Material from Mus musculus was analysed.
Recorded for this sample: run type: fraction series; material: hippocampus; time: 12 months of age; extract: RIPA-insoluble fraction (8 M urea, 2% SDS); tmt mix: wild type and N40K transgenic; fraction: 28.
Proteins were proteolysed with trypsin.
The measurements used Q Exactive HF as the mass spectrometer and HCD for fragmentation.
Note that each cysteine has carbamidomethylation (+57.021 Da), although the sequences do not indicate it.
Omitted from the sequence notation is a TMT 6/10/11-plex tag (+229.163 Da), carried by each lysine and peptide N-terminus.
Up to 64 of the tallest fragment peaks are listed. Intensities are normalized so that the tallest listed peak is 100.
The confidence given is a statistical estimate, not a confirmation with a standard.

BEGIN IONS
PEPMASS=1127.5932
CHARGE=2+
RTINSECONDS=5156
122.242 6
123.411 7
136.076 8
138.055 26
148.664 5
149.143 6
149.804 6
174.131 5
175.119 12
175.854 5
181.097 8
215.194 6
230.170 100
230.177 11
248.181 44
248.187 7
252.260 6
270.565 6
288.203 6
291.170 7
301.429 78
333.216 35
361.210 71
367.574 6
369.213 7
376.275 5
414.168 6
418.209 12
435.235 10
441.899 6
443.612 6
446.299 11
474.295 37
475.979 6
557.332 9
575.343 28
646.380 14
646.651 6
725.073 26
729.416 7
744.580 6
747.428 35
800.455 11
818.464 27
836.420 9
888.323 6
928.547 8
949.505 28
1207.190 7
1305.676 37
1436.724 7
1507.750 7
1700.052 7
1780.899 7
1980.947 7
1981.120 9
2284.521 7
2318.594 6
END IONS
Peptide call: MLTATAMPTVATSVQSPYR
Conf.: 99%
Modifications: only the fixed ones | Molecular formula: C95[13C]4H165N24[15N]O30S2 | Calculated monoisotopic mass: 2253.1700 Da | Precursor mass error: +0.8 ppm | Organism: Mus musculus | Neutral mass: 2253.172 Da | Stretches of unproven order: P8-T12, S13-S16, P17-Y18
What each peak is:
230.170,cleaved tag
361.210,b1
1305.676,y12
474.295,b2
747.428,b5
333.216,a1
575.343,b3
949.505,b7
818.464,b6
646.380,b4
175.119,y1
418.209,y3-NH3
800.455,b6-H2O
446.299,a2
435.235,y3
557.332,b3-H2O
836.420,y7
136.076,imm Y
1436.724,y13
1507.750,y14
1780.899,y17
369.213,internal-PTVA
729.416,b5-H2O